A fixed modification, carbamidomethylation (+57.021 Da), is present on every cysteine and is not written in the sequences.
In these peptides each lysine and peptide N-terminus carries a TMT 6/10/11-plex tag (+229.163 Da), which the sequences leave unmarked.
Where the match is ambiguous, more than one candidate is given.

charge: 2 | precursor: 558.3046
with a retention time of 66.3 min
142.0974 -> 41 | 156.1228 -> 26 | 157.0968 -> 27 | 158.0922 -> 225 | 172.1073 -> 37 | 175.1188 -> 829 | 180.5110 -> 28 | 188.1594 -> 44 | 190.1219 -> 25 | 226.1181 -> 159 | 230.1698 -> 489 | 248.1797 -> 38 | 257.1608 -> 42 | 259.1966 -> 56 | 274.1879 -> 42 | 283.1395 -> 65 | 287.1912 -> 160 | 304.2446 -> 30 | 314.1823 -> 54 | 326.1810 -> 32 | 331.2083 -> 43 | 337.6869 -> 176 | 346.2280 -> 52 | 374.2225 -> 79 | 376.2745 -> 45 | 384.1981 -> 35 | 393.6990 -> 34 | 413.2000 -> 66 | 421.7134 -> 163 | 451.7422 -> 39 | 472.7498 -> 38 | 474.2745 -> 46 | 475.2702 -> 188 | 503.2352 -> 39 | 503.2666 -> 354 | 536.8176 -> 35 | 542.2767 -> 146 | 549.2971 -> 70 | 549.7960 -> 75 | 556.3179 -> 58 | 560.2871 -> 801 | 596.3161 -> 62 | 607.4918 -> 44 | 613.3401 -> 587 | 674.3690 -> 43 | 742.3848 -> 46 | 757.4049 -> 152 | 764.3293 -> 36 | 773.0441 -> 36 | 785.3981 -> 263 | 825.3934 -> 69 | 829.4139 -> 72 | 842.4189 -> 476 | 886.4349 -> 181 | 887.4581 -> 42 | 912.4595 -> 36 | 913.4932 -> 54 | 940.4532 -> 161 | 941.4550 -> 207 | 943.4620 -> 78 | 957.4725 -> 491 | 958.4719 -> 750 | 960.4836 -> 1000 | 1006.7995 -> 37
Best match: GSEGPQGVR
ID confidence: near certain, 99%
Runners-up: n/a
PTMs: only the fixed ones
Molecular formula: C43[13C]4H79N14[15N]O16
Backbone bonds with an ion: 7 of 8
From protein: Collagen alpha-1(I) chain (COL1A1, P02452)
Species: Homo sapiens
Precursor neutral mass: 1114.595 Da
Stretches of unproven order: P5-Q6
Fragment matches: 175.12 (y1), 274.19 (y2), 331.21 (y3), 556.32 (y5), 613.34 (y6), 742.38 (y7), 829.41 (y8), 287.19 (b1), 374.22 (b2), 503.27 (b3), 560.29 (b4), 785.40 (b6), 842.42 (b7), 158.09 (y1-NH3), 257.16 (y2-NH3), 314.18 (y3-NH3), 596.32 (y6-NH3), 542.28 (b4-H2O), 825.39 (b7-NH3), 259.20 (a1), 346.23 (a2), 475.27 (a3), 757.40 (a6), 549.30 (prec-H2O++), 157.10 (int GV), 226.12 (int PQ), 283.14 (int GPQ), 230.17 (cleaved tag), 549.80 (prec-H2O++ M+1)

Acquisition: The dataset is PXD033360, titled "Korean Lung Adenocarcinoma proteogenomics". The sample material stems from Homo sapiens. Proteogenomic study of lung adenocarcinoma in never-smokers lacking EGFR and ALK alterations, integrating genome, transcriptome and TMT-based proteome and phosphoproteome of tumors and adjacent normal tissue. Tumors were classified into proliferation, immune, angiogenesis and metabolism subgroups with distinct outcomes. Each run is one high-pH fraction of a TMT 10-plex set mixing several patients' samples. Digest: trypsin. Fragmentation: HCD; instrument: Q Exactive.